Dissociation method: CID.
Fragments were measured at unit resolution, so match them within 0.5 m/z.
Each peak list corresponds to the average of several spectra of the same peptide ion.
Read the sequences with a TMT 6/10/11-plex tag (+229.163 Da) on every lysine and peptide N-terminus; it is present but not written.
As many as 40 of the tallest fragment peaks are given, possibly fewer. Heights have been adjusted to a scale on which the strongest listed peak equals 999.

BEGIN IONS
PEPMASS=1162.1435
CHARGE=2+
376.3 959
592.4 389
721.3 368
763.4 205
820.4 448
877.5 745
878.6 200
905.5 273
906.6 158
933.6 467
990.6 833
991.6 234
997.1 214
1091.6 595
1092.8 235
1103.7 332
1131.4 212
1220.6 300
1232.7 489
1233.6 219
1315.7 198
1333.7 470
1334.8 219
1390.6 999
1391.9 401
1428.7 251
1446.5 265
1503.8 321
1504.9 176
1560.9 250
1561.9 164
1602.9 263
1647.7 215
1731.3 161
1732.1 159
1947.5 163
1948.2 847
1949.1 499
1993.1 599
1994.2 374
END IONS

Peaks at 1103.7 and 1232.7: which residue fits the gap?
Measured gap 129.0 versus residue mass 129.0: a match to glutamate (E).

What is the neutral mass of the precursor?
That works out to 2322.272 Da: (m/z − 1.00728) × 2.

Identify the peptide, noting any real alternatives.
TPFTSGIGLETLGVETDK (0.99)

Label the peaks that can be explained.
376.3 y1 | 592.4 y3 | 721.3 y4 | 763.4 b5 | 820.4 b6 or y5 | 877.5 y6 | 878.6 y6 13C | 905.5 a7 | 933.6 b7 | 990.6 y7 or b8 | 997.1 y17(2+) | 1091.6 y8 | 1092.8 y8 13C | 1103.7 b9 | 1220.6 y9 | 1232.7 b10 | 1233.6 b10 13C | 1315.7 b11-H2O or y10-H2O | 1333.7 y10 | 1334.8 y10 13C | 1390.6 y11 | 1428.7 b12-H2O | 1503.8 y12 | 1504.9 y12 13C | 1560.9 y13 | 1561.9 y13 13C | 1602.9 b14 | 1647.7 y14 | 1948.2 b17 | 1949.1 b17 13C | 1993.1 y17 | 1994.2 y17 13C

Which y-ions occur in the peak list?
y1, y3, y4, y6, y8, y9, y10, y11, y12, y13, y14 and y17.

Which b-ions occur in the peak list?
b5, b7, b9, b10, b14 and b17.

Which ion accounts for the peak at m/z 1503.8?
Ion: y12. m/z: 1503.8. Corresponds to the last 12 residues (IGLETLGVETDK), charge 1+.